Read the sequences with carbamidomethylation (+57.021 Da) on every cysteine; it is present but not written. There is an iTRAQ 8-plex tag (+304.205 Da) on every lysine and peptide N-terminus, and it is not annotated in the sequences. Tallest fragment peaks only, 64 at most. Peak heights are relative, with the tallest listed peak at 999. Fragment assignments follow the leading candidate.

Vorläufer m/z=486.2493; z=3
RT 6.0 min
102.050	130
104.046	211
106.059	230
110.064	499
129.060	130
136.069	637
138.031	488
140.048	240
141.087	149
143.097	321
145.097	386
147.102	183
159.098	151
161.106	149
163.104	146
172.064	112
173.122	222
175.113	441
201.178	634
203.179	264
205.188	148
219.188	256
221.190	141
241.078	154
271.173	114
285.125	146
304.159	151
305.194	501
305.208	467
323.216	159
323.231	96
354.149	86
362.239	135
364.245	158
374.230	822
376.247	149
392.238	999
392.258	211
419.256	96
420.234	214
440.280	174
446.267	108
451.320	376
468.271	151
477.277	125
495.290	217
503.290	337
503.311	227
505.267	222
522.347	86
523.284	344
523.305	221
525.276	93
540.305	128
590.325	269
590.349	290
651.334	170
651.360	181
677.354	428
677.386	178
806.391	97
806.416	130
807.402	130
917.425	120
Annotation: 446.27: y4 | 503.29: y5 | 590.33: y6 | 677.35: y7 | 806.39: y8 | 392.24: b1 | 523.28: b2 | 651.33: b3 | 271.17: y2-NH3 | 917.43: y9-NH3 | 505.27: b2-H2O | 364.25: a1 | 495.29: a2 | 305.21: intact tag
Proposed peptides:
1. SMQESSGASIR, probability 99%
PTMs: only the fixed ones
Elemental formula: C51[13C]7H101N18[15N]O22S
Monoisotopic mass: 1455.7294 Da
Mass error: -2.3 ppm
Intensity explained: 26%
Bonds covered: 7 of 10
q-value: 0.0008
Observed mass: 1455.726 Da

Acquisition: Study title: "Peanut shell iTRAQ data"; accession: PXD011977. The sample under study is from Arachis hypogaea. Protease: trypsin. The instrument was TripleTOF 5600.